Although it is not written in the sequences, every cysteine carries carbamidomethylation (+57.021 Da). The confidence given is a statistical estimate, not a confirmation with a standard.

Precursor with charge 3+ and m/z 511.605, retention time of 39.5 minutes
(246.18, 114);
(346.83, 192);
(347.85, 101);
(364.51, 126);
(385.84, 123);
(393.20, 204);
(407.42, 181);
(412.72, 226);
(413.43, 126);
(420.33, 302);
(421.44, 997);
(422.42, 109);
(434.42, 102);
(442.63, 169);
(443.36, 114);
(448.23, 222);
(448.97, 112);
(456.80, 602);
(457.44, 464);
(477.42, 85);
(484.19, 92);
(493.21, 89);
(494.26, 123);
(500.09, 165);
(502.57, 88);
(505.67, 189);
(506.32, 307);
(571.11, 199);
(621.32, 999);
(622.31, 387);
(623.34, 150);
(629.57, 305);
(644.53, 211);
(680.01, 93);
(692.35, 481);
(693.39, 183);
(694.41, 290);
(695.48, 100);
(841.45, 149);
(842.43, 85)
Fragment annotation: 621.32 y5+, 692.35 y6+ +A, 346.83 y6++, 841.45 b7+, 456.80 b8++ +A, 680.01 b12++, 421.44 b7++ or y3+, 505.67 p-H2O+++, 622.31 y5+ isotope, 693.39 y6+ isotope, 842.43 b7+ isotope
Peptide: NICRSPIAEAVFR
Confidence: high, 98%
Explained intensity: 47%
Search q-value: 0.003
Observed mass: 1531.793 Da
Peptide ends: one end was not made by the enzyme
Residues the ladder does not order: N1-I7, E9-F12

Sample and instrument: Recorded for this sample: run type: standard; material: synthetic tryptic peptide pool. Instrument: Orbitrap Fusion ETD (fragmentation by CID). Fragments were measured at unit resolution, so match them within 0.5 m/z. The sample consists of synthetic peptides.